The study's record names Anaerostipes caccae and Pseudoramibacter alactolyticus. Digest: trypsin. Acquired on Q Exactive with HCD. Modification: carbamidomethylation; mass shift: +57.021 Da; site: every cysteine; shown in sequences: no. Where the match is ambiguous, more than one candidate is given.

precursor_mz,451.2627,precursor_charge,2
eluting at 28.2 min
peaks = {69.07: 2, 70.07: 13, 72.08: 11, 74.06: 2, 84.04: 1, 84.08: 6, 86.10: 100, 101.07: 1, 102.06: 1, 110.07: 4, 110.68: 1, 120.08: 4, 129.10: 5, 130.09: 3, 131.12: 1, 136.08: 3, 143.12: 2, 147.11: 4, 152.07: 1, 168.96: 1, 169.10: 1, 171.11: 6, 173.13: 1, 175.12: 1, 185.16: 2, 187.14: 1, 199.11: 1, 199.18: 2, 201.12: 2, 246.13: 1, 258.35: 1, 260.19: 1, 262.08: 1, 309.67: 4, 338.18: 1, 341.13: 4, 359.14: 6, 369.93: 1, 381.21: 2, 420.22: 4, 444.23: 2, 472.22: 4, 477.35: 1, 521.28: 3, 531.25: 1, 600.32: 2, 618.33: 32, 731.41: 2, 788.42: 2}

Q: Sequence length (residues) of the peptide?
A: Length: 8 residues.

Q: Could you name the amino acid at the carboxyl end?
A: The residue is lysine (K).

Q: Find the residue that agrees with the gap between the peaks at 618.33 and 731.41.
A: The spacing comes out at 113.08. That corresponds to leucine or isoleucine (L/I), residue mass 113.08.

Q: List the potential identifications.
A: LGIPTCLK (prob. 99%)

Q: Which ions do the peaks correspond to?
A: [(147.11, "y1"), (260.19, "y2"), (420.22, "y3"), (521.28, "y4"), (618.33, "y5"), (309.67, "y5++"), (731.41, "y6"), (788.42, "y7"), (171.11, "b2"), (129.10, "y1-H2O"), (130.09, "y1-NH3"), (600.32, "y5-H2O"), (143.12, "a2"), (199.11, "int PT"), (262.08, "int TC"), (341.13, "int PTC-H2O"), (359.14, "int PTC"), (472.22, "int IPTC"), (70.07, "immonium P"), (74.06, "immonium T"), (84.08, "immonium K-NH3"), (86.10, "immonium L/I")]